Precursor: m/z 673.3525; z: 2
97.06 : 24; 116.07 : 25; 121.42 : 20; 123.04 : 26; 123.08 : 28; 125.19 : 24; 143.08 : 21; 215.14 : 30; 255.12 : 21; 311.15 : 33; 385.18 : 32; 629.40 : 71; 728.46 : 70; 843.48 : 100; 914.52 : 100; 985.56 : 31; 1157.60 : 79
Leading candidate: STGDAADVLEVLR
Probability correct: 99%
Other possibilities: none found
PTMs: none
Elemental formula: C56H96N16O22
Monoisotopic mass: 1344.6885 Da
Explained intensity: 64%
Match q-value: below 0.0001
Protein match: Uncharacterized protein (CHLRE_17g714300v5, A0A2K3CPU9)
Protein positions: 343-355
Neutral mass: 1344.690 Da
Order not fixed by the main ion series: S1-T2, G3-D4, L9-R13
Interpreted peaks:
- 143.08: internal AA
- 629.40: y5
- 728.46: y6
- 843.48: y7
- 914.52: y8
- 985.56: y9
- 1157.60: y11

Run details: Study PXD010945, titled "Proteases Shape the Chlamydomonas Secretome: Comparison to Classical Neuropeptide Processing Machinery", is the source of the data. Organism: Chlamydomonas reinhardtii. Sample details: material: soluble secretome of mating gametes; extract: SDS-PAGE gel slice, tryptic digest. Proteolysis: trypsin. Data were collected on Orbitrap Fusion.